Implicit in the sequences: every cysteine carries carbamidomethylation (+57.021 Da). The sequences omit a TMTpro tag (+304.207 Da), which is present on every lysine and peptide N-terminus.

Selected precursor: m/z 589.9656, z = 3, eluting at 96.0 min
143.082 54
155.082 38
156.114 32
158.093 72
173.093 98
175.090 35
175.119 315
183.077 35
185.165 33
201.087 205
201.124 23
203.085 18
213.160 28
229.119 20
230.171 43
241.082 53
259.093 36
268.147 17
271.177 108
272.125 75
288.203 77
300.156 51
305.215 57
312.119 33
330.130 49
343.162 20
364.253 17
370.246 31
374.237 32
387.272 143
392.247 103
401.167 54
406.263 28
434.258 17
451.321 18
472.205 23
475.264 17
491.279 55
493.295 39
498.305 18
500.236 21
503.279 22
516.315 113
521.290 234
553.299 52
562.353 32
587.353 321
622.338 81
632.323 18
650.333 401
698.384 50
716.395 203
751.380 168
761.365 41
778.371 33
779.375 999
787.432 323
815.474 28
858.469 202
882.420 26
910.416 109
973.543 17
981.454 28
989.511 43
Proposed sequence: SEEEMAAEAEVLR [firm]
PTMs: only the fixed ones | Formula: C67[13C]7H123N17[15N]2O28S | Precursor mass error: +3.9 ppm | Bonds covered: 12 of 12 | Protein match: Bis(5'-adenosyl)-triphosphatase (Fhit, Q9JIX3) | Position in protein: 133-145 | Protein's organism: Rattus norvegicus | Observed mass: 1766.875 Da | Residues whose order the peaks leave open: none
Interpreted peaks:
143.082 54 internal-AA
155.082 38 none
156.114 32 none
158.093 72 y1-NH3
173.093 98 internal-AE-CO
175.090 35 internal-MA-CO
175.119 315 y1
183.077 35 internal-AE-H2O
185.165 33 internal-VL-CO
201.087 205 internal-AE
201.124 23 internal-EV-CO
203.085 18 internal-MA
213.160 28 internal-VL
229.119 20 internal-EV
230.171 43 none
241.082 53 internal-EE-H2O
259.093 36 internal-EE
268.147 17 none
271.177 108 y2-NH3
272.125 75 internal-AAE
288.203 77 y2
300.156 51 internal-AEV
305.215 57 whole tag
312.119 33 internal-EAE-H2O
330.130 49 internal-EAE
343.162 20 internal-AAEA
364.253 17 a1
370.246 31 y3-NH3
374.237 32 none
387.272 143 y3
392.247 103 b1
401.167 54 internal-AEAE
406.263 28 none
434.258 17 none
451.321 18 none
472.205 23 none
475.264 17 none
491.279 55 none
493.295 39 a2
498.305 18 y4-H2O
500.236 21 none
503.279 22 b2-H2O
516.315 113 y4
521.290 234 b2
553.299 52 none
562.353 32 none
587.353 321 y5
622.338 81 a3
632.323 18 b3-H2O
650.333 401 b3
698.384 50 y6-H2O
716.395 203 y6
751.380 168 a4
761.365 41 b4-H2O
778.371 33 none
779.375 999 b4
787.432 323 y7
815.474 28 none
858.469 202 y8
882.420 26 a5
910.416 109 b5
973.543 17 none
981.454 28 b6
989.511 43 y9

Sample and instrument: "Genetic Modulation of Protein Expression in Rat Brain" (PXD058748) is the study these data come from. The analysed material came from Rattus norvegicus. Conditions of this sample: material: whole brain. Proteins were digested with trypsin. The peptide ions were fragmented by HCD; the mass spectrometer was Orbitrap Fusion.